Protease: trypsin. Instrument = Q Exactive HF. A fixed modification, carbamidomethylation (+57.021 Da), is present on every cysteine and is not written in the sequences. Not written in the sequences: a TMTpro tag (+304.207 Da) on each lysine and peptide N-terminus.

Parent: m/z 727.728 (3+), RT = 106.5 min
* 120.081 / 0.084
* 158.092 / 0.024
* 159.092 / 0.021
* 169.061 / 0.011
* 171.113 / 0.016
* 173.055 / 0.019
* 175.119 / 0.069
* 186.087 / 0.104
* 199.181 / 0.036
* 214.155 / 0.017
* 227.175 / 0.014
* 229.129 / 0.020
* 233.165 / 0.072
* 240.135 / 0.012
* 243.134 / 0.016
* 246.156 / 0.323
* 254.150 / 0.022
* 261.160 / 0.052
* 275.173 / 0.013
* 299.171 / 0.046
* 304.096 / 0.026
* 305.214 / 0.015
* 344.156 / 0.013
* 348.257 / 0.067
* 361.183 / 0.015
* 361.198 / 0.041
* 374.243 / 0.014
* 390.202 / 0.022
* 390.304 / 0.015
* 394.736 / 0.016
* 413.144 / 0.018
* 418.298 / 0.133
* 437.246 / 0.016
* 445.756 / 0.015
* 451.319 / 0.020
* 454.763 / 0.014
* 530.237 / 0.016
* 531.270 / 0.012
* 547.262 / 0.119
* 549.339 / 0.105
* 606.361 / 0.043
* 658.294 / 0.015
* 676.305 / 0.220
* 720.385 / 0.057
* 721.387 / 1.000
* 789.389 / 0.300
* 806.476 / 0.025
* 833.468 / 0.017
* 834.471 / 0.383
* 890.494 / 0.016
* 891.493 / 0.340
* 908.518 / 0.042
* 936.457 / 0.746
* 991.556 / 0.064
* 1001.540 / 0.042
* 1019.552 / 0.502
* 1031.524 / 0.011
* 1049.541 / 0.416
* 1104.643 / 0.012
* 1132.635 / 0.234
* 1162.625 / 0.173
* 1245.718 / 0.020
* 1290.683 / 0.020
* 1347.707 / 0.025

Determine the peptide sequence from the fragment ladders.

For precursor m/z 727.728 and charge 3+: neutral mass 2180.162 Da.

y ladder, starting at 19.018 for water plus a proton, read from the C-terminus:
y1 175.119: +156.101 = R
y2 246.156: +71.037 = A
y3 361.183: +115.027 = D
y4 547.262: +186.079 = W
y5 676.305: +129.043 = E
y6 789.389: +113.084 = L/I
y7 936.457: +147.068 = F
y8 1049.541: +113.084 = L/I
y9 1162.625: +113.084 = L/I
y10 1290.683: +128.058 = Q
y11 1347.707: +57.024 = G
Last y ion to MH+: 833.46 = a gap of unknown composition

b series from the N-terminal end, starting value H+ (1.007):
b1 418.298: +417.291 = L/I with the terminal +304.21
b2 549.339: +131.041 = M
b3 606.361: +57.022 = G
b4 721.387: +115.026 = D
b5 834.471: +113.084 = L/I
b6 891.493: +57.022 = G
b7 1019.552: +128.059 = Q
b8 1132.635: +113.083 = L/I
b9 1245.718: +113.083 = L/I

The peptide in the match is LMGDLGQLIFLEWDAR, at 2180.162 Da by calculation. Note that the steps do not separate L from I.

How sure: confident, 99%
Interpreted peaks: Imm-F (120.081), y1-NH3+ (158.092), Imm-W (159.092), internal LG (171.113), internal GD (173.055), y1+ (175.119), internal GQ (186.087), internal LI-CO (199.181), internal LI (227.175), y2-NH3+ (229.129), internal IF-CO (233.165), internal LE (243.134), y2+ (246.156), internal IF (261.160), internal LGQ (299.171), internal MGD (304.096), cleaved tag (305.214), y3-NH3+ (344.156), y3+ (361.183), internal LIF (374.243), internal FLE (390.202), a1+ (390.304), b1+ (418.298), y4-NH3+ (530.237), y4+ (547.262), b2+ (549.339), b3+ (606.361), y5-H2O+ (658.294), y5+ (676.305), b4+ (721.387), y6+ (789.389), a5+ (806.476), b5+ (834.471), b6+ (891.493), y7+ (936.457), a7+ (991.556), b7-H2O+ (1001.540), b7+ (1019.552), y8-H2O+ (1031.524), y8+ (1049.541), a8+ (1104.643), b8+ (1132.635), y9+ (1162.625), b9+ (1245.718), y10+ (1290.683), y11+ (1347.707)